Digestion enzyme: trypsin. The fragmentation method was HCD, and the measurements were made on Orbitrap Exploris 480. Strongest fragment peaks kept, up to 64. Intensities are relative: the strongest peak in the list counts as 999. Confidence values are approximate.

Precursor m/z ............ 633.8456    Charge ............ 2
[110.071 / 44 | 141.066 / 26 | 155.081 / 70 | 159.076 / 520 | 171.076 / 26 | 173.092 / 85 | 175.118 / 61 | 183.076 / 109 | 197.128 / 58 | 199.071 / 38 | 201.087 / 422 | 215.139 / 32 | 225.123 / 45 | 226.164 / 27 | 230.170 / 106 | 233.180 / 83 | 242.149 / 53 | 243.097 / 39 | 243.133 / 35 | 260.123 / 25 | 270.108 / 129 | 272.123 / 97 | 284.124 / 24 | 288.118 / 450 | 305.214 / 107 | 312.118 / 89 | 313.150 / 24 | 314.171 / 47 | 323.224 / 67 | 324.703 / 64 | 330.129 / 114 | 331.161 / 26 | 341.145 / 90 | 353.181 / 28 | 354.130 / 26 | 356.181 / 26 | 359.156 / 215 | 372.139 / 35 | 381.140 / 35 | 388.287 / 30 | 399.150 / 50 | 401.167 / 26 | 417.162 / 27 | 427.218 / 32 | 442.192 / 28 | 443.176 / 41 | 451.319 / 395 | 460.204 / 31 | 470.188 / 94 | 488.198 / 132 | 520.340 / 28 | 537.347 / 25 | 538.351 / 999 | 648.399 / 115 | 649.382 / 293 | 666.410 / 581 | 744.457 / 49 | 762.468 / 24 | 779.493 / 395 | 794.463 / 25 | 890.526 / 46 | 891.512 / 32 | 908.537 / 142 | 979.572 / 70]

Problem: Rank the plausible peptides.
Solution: SAEAELQSK[TMTpro] (0.99)

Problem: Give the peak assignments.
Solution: {"141.066": "b2-H2O", "159.076": "b2", "173.092": "int AE-CO", "183.076": "int AE-H2O", "201.087": "int AE", "215.139": "int EL-CO", "225.123": "int EL-H2O", "242.149": "int LQ", "243.133": "int EL", "260.123": "a3", "270.108": "b3-H2O", "272.123": "int AEA", "288.118": "b3", "305.214": "intact tag", "312.118": "int EAE-H2O", "314.171": "int AEL", "330.129": "int EAE", "331.161": "a4", "341.145": "b4-H2O", "359.156": "b4", "401.167": "int AEAE", "451.319": "y1", "460.204": "a5", "470.188": "b5-H2O", "488.198": "b5", "520.340": "y2-H2O", "538.351": "y2", "648.399": "y3-H2O", "649.382": "y3-NH3", "666.410": "y3", "762.468": "y4-NH3", "779.493": "y4", "890.526": "y5-H2O", "891.512": "y5-NH3", "908.537": "y5", "979.572": "y6"}

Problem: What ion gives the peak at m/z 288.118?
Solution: m/z 288.118 is b3: the first 3 residues (SAE), charge 1+.

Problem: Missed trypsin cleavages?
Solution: Missed cleavages: none.

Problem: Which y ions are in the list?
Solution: y1, y2, y3, y4, y5 and y6.